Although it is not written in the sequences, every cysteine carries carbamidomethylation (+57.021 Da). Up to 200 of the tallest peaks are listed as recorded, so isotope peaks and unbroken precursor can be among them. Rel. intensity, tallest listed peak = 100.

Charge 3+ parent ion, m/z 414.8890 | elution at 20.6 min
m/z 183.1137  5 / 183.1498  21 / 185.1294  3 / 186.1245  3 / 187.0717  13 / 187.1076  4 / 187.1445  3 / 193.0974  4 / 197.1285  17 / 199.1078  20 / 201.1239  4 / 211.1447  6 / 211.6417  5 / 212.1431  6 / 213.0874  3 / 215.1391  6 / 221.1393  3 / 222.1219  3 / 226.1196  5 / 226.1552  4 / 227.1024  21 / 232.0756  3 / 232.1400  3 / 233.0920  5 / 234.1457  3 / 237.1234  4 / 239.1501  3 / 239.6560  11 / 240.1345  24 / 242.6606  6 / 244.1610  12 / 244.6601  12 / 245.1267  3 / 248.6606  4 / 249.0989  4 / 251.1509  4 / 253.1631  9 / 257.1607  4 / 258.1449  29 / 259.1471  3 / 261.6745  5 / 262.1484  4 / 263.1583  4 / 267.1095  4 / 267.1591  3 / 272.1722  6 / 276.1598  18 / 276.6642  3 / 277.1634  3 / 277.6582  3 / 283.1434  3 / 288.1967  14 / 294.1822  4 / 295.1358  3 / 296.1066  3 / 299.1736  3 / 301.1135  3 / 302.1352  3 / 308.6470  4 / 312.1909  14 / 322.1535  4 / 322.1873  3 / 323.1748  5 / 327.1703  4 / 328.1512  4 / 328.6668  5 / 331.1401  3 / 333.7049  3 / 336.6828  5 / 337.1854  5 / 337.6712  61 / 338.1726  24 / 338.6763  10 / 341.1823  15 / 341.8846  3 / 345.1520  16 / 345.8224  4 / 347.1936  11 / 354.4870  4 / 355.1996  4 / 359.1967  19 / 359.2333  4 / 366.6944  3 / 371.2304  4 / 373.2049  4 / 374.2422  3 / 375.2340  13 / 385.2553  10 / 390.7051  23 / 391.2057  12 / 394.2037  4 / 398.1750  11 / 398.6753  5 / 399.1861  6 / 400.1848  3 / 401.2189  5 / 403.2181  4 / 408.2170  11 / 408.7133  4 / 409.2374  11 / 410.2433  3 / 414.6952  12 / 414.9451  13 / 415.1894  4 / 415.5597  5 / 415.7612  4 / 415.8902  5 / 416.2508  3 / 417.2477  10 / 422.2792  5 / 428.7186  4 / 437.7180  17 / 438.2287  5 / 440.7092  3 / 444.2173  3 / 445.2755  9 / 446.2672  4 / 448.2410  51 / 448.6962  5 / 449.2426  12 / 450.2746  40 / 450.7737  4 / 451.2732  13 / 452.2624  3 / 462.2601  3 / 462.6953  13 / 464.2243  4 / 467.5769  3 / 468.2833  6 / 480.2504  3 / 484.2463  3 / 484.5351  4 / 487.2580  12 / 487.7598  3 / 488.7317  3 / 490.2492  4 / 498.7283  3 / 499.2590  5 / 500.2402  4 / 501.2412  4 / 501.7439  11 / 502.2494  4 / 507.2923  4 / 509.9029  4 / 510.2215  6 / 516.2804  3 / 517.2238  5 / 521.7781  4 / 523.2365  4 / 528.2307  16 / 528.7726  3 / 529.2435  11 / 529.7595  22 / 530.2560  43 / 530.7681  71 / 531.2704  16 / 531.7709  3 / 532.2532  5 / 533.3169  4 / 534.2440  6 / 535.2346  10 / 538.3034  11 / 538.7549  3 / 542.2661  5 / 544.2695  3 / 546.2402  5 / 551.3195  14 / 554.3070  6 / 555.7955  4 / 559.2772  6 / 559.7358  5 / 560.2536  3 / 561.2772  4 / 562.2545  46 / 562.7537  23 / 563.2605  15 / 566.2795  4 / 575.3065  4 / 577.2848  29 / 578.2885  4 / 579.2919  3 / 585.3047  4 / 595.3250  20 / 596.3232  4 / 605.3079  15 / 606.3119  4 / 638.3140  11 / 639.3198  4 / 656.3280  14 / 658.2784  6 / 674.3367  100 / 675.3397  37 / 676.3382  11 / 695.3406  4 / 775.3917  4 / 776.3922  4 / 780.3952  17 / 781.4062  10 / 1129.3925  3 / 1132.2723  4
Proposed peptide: Q(+0.98)KPITPETAEK
ID confidence: very high, 98%
PTMs: deamidation on Q1
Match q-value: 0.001
Source protein: Cell division control protein 42 homolog (CDC42, P60953)
Protein positions: 134-144
Neutral mass: 1241.645 Da
Labelled peaks: 674.34 -> y6 | 337.67 -> y6++ | 448.24 -> y4 | 450.27 -> b4-H2O | 675.34 -> y6 isotope | 577.28 -> y5 | 258.14 -> b2 | 240.13 -> b2-H2O | 338.17 -> y6++ isotope | 276.16 -> y2 | 528.23 -> internal PETAE | 312.19 -> internal PIT | 656.33 -> y6-H2O | 551.32 -> b5-H2O | 449.24 -> y4 isotope | 347.19 -> y3 | 676.34 -> y6 2nd isotope | 338.68 -> y6++ 2nd isotope | 559.28 -> y5-H2O | 468.28 -> b4 | 399.19 -> internal PETA | 328.67 -> y6-H2O++ | 775.39 -> y7 | 355.20 -> b3 | 578.29 -> y5 isotope | 294.18 -> internal PIT-H2O | 328.15 -> internal TPE | 302.14 -> internal ETA | 560.25 -> y5-NH3 | 259.15 -> b2 isotope | 579.29 -> y5 2nd isotope | 277.16 -> y2 isotope

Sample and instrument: Sample organism: Homo sapiens. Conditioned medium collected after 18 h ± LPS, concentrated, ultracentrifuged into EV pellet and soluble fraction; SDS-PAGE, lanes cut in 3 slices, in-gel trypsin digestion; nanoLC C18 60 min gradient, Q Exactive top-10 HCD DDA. Sample details: health: colorectal cancer. Protease used: trypsin. Mass spectrometer Q Exactive, fragmentation HCD.